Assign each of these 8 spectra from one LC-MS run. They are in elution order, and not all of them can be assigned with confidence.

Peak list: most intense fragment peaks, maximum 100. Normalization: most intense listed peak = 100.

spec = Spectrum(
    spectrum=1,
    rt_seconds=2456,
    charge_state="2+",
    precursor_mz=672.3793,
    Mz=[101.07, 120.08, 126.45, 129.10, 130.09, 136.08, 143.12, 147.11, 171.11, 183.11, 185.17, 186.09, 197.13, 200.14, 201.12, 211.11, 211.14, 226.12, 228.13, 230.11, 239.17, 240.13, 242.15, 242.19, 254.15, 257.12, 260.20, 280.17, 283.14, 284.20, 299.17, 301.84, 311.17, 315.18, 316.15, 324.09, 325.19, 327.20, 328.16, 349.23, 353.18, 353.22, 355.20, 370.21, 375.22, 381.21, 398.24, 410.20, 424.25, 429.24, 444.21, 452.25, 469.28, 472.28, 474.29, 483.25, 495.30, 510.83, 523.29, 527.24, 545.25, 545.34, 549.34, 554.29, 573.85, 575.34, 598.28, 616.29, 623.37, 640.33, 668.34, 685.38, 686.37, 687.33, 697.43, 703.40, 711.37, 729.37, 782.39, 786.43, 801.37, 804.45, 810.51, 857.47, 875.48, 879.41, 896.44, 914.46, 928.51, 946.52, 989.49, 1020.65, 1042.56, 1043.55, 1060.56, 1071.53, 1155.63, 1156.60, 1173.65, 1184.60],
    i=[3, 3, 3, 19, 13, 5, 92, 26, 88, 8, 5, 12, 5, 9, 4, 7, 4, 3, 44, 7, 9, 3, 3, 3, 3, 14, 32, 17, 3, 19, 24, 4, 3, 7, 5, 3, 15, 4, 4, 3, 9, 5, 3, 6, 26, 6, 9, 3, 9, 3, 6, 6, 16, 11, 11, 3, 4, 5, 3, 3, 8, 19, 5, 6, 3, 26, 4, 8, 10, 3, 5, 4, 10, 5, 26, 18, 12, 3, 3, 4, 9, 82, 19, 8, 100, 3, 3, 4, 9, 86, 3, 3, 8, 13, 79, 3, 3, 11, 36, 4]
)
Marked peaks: 147.11 (y1), 260.20 (y2), 375.22 (y3), 474.29 (y4), 575.34 (y5), 703.40 (y6), 804.45 (y7), 875.48 (y8), 946.52 (y9), 1060.56 (y10), 1173.65 (y11), 171.11 (b2), 284.20 (b3), 398.24 (b4), 469.28 (b5), 129.10 (y1-H2O), 130.09 (y1-NH3), 242.19 (y2-H2O), 686.37 (y6-NH3), 786.43 (y7-H2O), 857.47 (y8-H2O), 429.24 (y8-H2O 2+), 928.51 (y9-H2O), 1042.56 (y10-H2O), 1043.55 (y10-NH3), 381.21 (b4-NH3), 452.25 (b5-NH3), 523.29 (b6-NH3), 143.12 (a2), 183.11 (int. TV-H2O), 186.09 (int. NA), 200.14 (int. LN-CO), 201.12 (int. TV), 228.13 (int. LN), 230.11 (int. TQ), 257.12 (int. NAA), 299.17 (int. LNA), 316.15 (int. TVD), 327.20 (int. VLN), 370.21 (int. LNAA), 444.21 (int. QTVD), 101.07 (immonium Q)
Best candidate: AVLNAATQTVDIK (very high)

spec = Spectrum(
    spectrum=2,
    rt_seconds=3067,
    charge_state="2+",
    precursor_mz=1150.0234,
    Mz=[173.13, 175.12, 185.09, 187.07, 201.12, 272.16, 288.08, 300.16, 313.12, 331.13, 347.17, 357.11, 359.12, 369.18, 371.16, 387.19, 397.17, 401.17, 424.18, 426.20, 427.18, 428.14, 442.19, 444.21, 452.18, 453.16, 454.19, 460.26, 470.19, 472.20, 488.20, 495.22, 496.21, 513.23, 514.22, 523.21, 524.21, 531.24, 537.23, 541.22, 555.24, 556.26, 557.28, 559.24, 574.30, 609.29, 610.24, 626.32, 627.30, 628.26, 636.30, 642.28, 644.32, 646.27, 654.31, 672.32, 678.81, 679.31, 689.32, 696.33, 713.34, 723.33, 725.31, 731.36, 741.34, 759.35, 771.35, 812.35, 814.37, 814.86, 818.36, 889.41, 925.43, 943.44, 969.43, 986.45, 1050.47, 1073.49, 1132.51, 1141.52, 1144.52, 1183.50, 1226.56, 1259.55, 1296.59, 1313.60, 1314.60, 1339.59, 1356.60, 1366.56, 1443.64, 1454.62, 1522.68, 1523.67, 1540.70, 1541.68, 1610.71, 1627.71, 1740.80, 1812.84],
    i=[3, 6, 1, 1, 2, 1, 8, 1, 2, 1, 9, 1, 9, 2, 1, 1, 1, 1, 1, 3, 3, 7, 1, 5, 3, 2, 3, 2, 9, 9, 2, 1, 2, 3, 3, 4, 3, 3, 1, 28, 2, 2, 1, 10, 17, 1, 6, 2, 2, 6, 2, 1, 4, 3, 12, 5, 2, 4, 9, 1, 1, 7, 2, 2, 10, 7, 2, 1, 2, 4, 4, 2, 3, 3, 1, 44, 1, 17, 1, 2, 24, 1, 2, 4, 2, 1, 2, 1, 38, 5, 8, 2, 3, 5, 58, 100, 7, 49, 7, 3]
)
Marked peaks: 175.12 (y1), 347.17 (y3), 460.26 (y4), 574.30 (y5), 689.32 (y6), 818.36 (y7), 889.41 (y8), 986.45 (y9), 1073.49 (y10), 1144.52 (y11), 1259.55 (y12), 1356.60 (y13), 678.81 (y13 2+), 1443.64 (y14), 1540.70 (y15), 1627.71 (y16), 814.37 (y16 2+), 1740.80 (y17), 201.12 (b2), 488.20 (b5), 559.24 (b6), 672.32 (b7), 759.35 (b8), 943.44 (b10), 1226.56 (b13), 1313.60 (b14), 1610.71 (b17), 969.43 (y9-NH3), 1339.59 (y13-NH3), 1522.68 (y15-H2O), 1523.67 (y15-NH3), 470.19 (b5-H2O), 541.22 (b6-H2O), 654.31 (b7-H2O), 741.34 (b8-H2O), 925.43 (b10-H2O), 173.13 (a2), 531.24 (a6), 644.32 (a7), 731.36 (a8), 1141.52 (prec-NH3 2+), 185.09 (int. SP), 187.07 (int. DA), 272.16 (int. ALS), 288.08 (int. N[+0.9840]GD), 300.16 (int. DAL), 359.12 (int. EDN), 369.18 (int. SPSP), 371.16 (int. SPDA), 387.19 (int. DALS), 397.17 (int. PSPD), 401.17 (int. LN[+0.9840]GD), 472.20 (int. EDNI), 555.24 (int. PSPDAS), 1314.60 (b14 13C)
Best candidate: SLN[+0.9840]GDALSPSPDASPAEDNIGDR (high)

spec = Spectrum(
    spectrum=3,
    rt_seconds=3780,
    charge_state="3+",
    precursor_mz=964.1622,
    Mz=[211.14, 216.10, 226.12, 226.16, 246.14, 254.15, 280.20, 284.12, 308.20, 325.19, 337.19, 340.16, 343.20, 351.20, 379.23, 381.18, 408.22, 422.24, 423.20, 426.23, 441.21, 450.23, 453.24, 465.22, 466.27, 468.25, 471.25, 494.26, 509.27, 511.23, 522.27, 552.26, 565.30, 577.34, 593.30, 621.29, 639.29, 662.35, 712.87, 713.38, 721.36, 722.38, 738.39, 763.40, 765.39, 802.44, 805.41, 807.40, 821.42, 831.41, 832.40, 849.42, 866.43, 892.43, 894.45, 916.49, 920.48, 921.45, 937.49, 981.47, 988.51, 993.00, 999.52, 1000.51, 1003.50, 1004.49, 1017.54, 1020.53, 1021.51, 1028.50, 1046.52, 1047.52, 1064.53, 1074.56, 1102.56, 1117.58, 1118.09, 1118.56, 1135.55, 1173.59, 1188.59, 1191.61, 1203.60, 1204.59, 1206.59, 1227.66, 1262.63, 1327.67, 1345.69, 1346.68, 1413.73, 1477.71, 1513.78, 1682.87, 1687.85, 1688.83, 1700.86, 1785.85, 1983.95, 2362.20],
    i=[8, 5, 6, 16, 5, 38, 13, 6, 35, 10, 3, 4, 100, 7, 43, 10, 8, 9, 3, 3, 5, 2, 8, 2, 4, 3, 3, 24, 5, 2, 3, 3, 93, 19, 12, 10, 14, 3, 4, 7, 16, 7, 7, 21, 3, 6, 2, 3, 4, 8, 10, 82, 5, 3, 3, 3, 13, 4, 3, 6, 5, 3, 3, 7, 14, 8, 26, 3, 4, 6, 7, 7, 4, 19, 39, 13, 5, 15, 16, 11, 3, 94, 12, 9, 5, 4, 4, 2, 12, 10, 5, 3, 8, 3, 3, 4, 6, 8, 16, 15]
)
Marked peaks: 246.14 (y3), 343.20 (y4), 471.25 (y5), 807.40 (y8), 894.45 (y9), 981.47 (y10), 1191.61 (y12), 1262.63 (y13), 1477.71 (y15), 1687.85 (y17), 1064.53 (y21 2+), 284.12 (b3), 381.18 (b4), 494.26 (b5), 565.30 (b6), 662.35 (b7), 763.40 (b8), 988.51 (b10), 1102.56 (b11), 1203.60 (b12), 1413.73 (b14), 325.19 (y4-H2O), 1173.59 (y12-H2O), 1345.69 (y14-H2O), 1346.68 (y14-NH3), 466.27 (a5), 1074.56 (a11), 254.15 (int. PGV), 308.20 (int. PPI), 340.16 (int. PQN), 379.23 (int. PPIA), 426.23 (int. NTPL), 441.21 (int. TPQN), 465.22 (int. HAQQ), 522.27 (int. PISSH), 577.34 (int. PPIAPT), 593.30 (int. PISSHA)
Best candidate: ADPPIAPTPQNTPLNTAPISSHAQQPGVA (very high)

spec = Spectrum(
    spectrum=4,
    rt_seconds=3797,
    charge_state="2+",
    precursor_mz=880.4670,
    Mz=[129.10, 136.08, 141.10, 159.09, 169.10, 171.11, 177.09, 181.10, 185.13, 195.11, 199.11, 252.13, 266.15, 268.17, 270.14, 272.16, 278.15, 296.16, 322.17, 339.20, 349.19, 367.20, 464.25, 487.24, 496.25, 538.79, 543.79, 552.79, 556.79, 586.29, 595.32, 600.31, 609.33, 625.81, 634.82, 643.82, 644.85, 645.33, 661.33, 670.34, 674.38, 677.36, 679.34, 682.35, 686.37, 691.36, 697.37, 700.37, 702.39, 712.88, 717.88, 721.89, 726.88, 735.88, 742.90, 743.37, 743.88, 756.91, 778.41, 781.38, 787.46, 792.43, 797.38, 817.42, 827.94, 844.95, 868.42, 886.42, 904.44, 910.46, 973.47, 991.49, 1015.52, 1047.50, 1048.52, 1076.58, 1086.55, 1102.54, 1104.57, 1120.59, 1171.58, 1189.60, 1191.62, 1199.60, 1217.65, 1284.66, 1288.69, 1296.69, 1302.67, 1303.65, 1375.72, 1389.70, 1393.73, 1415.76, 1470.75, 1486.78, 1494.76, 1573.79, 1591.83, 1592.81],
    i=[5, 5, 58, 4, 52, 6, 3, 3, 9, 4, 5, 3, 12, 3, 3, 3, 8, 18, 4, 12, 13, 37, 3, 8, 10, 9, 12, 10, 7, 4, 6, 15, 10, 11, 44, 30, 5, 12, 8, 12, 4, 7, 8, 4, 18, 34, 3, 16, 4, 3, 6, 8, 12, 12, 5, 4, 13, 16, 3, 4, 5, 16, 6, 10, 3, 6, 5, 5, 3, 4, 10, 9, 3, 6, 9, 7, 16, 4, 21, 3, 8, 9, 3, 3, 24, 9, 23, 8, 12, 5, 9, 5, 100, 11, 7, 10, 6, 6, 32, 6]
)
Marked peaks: 177.09 (y2), 886.42 (y9), 973.47 (y10), 487.24 (y10 2+), 1086.55 (y11), 543.79 (y11 2+), 600.31 (y12 2+), 1296.69 (y13), 1393.73 (y14), 697.37 (y14 2+), 1494.76 (y15), 1591.83 (y16), 844.95 (y17 2+), 169.10 (b2), 266.15 (b3), 367.20 (b4), 464.25 (b5), 674.38 (b7), 787.46 (b8), 679.34 (b14 2+), 1470.75 (b15), 735.88 (b15 2+), 792.43 (b16 2+), 827.94 (b17 2+), 272.16 (y3-H2O), 868.42 (y9-H2O), 1375.72 (y14-H2O), 1573.79 (y16-H2O), 349.19 (b4-H2O), 670.34 (b14-H2O 2+), 726.88 (b15-H2O 2+), 141.10 (a2), 339.20 (a4), 171.11 (int. PT-CO), 181.10 (int. PT-H2O), 185.13 (int. IA), 195.11 (int. PP), 199.11 (int. PT), 278.15 (int. PPT-H2O), 296.16 (int. PPT)
Best candidate: APPTPPILSGHDSSIIAS (very high)

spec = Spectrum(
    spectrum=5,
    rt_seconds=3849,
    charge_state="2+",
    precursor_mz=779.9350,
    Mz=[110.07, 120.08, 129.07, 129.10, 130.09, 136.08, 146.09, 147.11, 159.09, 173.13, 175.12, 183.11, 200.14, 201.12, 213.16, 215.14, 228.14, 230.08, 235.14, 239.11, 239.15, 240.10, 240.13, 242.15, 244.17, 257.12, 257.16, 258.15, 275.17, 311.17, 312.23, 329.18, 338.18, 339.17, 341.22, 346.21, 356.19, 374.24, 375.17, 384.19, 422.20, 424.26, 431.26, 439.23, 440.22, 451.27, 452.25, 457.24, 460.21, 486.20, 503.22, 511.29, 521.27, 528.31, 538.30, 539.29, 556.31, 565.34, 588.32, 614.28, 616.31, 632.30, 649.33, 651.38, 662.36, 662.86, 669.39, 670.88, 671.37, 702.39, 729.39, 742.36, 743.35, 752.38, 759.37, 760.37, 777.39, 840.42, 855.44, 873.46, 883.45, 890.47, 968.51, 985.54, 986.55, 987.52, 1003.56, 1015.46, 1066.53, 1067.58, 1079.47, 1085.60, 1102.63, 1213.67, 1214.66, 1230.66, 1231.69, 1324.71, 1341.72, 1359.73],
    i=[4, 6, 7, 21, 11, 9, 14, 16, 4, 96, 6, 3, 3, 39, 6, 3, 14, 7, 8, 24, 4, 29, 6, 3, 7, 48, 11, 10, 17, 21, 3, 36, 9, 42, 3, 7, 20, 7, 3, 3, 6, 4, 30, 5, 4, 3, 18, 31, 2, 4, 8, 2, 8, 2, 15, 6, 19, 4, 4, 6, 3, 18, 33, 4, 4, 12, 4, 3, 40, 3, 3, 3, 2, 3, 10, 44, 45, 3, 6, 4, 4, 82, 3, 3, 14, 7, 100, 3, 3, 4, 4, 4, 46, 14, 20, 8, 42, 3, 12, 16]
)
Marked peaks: 147.11 (y1), 275.17 (y2), 374.24 (y3), 431.26 (y4), 649.33 (y5), 777.39 (y6), 890.47 (y7), 1003.56 (y8), 1102.63 (y9), 201.12 (b2), 329.18 (b3), 457.24 (b4), 556.31 (b5), 669.39 (b6), 129.10 (y1-H2O), 130.09 (y1-NH3), 257.16 (y2-H2O), 258.15 (y2-NH3), 632.30 (y5-NH3), 760.37 (y6-NH3), 1085.60 (y9-NH3), 1341.72 (y11-NH3), 183.11 (b2-H2O), 311.17 (b3-H2O), 439.23 (b4-H2O), 440.22 (b4-NH3), 538.30 (b5-H2O), 651.38 (b6-H2O), 173.13 (a2), 528.31 (a5), 200.14 (int. VQ-CO), 213.16 (int. VL), 228.14 (int. VQ), 242.15 (int. LQ), 257.12 (int. QQ), 341.22 (int. QVL), 356.19 (int. VQQ), 375.17 (int. W[+31.9898]GV), 503.22 (int. QW[+31.9898]GV), 159.09 (immonium W)
Best candidate: TVQQVLLQW[+31.9898]GVQK (high)

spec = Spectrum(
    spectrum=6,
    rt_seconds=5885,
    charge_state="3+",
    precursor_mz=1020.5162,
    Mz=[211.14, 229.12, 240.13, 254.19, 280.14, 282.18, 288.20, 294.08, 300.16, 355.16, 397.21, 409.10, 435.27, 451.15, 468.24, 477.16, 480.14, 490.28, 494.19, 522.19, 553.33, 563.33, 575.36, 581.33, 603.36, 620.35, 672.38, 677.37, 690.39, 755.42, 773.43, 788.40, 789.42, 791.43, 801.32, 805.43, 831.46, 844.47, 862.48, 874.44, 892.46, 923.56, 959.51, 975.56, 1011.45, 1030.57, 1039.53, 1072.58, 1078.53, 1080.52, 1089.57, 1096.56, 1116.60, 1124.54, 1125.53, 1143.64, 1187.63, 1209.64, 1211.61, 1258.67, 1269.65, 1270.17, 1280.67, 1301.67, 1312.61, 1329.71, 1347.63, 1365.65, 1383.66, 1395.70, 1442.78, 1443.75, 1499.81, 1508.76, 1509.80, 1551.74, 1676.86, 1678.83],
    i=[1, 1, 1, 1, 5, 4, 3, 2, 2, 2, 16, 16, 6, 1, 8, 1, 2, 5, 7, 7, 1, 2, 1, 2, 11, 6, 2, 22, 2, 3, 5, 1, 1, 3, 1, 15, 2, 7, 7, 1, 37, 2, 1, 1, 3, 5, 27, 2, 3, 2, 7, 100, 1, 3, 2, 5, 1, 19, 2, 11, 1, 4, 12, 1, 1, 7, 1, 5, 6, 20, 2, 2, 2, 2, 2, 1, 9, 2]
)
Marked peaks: 288.20 (y2), 435.27 (y3), 563.33 (y4), 620.35 (y5), 677.37 (y6), 805.43 (y7), 892.46 (y8), 1039.53 (y9), 1096.56 (y10), 1209.64 (y11), 1280.67 (y12), 1395.70 (y13), 1676.86 (y16), 294.08 (b3), 409.10 (b4), 522.19 (b5), 801.32 (b8), 1011.45 (b10), 1124.54 (b11), 1312.61 (b13), 1383.66 (b14), 1551.74 (b16), 788.40 (y7-NH3), 1072.58 (y21-H2O 2+), 1365.65 (b14-H2O), 494.19 (a5), 229.12 (int. DI), 240.13 (int. APA), 280.14 (int. AAH), 282.18 (int. PAI), 300.16 (int. ADI), 397.21 (int. PAID), 451.15 (int. C[+47.9847]ADI), 468.24 (int. PAIDA), 581.33 (int. PAIDAL)
Best candidate: AC[+47.9847]ADIAAHPILSTAPAIDALGFSQGGQFLR (high)

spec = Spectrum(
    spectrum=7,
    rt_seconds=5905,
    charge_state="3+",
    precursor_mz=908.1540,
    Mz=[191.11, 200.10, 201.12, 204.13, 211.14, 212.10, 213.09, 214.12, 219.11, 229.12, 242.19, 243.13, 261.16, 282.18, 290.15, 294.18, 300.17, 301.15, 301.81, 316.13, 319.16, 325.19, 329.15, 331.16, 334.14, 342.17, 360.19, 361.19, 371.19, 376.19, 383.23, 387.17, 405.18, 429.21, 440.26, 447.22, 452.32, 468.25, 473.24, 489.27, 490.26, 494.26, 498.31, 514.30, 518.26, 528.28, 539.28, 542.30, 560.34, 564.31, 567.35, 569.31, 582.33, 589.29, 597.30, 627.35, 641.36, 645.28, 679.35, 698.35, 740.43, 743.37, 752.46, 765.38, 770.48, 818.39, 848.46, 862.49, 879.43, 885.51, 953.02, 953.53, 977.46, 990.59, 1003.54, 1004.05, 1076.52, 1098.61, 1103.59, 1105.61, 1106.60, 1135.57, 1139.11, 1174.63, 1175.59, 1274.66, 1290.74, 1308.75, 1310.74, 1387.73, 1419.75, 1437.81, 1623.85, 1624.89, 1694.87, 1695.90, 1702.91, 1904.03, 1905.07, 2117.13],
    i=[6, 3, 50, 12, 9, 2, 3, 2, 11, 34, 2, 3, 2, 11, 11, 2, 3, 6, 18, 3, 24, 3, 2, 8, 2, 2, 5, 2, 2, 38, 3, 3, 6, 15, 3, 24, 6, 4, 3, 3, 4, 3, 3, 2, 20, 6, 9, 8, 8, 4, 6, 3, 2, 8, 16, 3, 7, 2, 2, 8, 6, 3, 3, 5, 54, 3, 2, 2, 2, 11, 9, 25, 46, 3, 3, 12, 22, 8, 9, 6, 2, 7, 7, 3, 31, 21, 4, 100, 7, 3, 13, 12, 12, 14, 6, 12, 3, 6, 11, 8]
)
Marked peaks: 204.13 (y2), 319.16 (y3), 560.34 (y5), 770.48 (y7), 885.51 (y8), 1098.61 (y10), 1308.75 (y12), 1437.81 (y13), 1623.85 (y14), 1905.07 (y17), 953.02 (y17 2+), 1003.54 (y18 2+), 229.12 (b2), 376.19 (b3), 447.22 (b4), 518.26 (b5), 589.29 (b6), 818.39 (b8), 301.15 (y3-H2O), 1290.74 (y12-H2O), 2117.13 (y19-NH3), 429.21 (b4-H2O), 201.12 (a2), 490.26 (a5), 200.10 (int. AQ), 211.14 (int. PI), 213.09 (int. DP), 214.12 (int. NV), 219.11 (int. FA), 242.19 (int. LK), 261.16 (int. IF), 282.18 (int. PIA), 290.15 (int. FAA), 316.13 (int. WE), 325.19 (int. PIN), 329.15 (int. NVD), 342.17 (int. AAAQ), 361.19 (int. FAAA), 383.23 (int. TPIA), 387.17 (int. AWE), 452.32 (int. PILK), 539.28 (int. PINVD), 567.35 (int. PILKN[+0.9840]), 597.30 (int. PIAWE)
Best candidate: DIFAAAQTPIAWEPINVDPILKN[+0.9840]GK (very high)

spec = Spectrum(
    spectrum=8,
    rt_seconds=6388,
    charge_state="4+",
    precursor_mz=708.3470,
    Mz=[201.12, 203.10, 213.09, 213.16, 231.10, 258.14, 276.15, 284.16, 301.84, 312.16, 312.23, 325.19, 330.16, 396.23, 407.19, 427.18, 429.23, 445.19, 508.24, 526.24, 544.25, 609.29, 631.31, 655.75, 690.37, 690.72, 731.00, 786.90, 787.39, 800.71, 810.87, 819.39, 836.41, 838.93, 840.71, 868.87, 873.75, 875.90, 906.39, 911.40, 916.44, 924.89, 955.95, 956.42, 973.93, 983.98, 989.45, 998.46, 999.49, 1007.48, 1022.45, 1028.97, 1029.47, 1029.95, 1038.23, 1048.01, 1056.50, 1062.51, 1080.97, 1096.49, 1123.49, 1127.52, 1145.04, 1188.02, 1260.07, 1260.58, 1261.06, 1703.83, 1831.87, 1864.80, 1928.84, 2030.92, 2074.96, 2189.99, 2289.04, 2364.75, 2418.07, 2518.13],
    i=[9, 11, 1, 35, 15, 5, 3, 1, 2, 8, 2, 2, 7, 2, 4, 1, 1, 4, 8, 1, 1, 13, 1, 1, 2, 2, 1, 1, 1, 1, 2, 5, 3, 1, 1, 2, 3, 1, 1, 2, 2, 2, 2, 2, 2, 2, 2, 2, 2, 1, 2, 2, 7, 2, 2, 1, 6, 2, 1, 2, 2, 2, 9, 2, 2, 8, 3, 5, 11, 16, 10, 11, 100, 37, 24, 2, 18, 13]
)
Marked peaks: -
Best candidate: not identified

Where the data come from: Source organism: Sordaria macrospora. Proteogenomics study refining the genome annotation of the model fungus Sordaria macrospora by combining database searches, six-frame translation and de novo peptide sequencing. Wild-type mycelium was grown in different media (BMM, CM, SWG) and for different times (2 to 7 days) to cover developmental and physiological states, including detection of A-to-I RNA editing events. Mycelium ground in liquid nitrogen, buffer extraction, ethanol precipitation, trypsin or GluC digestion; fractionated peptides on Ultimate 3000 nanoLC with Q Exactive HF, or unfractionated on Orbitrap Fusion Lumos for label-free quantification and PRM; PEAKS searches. Recorded for this sample: strain: R19027 (wild type); genotype: wild type; genome: PRJNA391581; material: mycelium; time: 7 days; medium: BMM liquid medium; method: trypsin digestion, pH 8. Enzyme used for proteolysis: trypsin.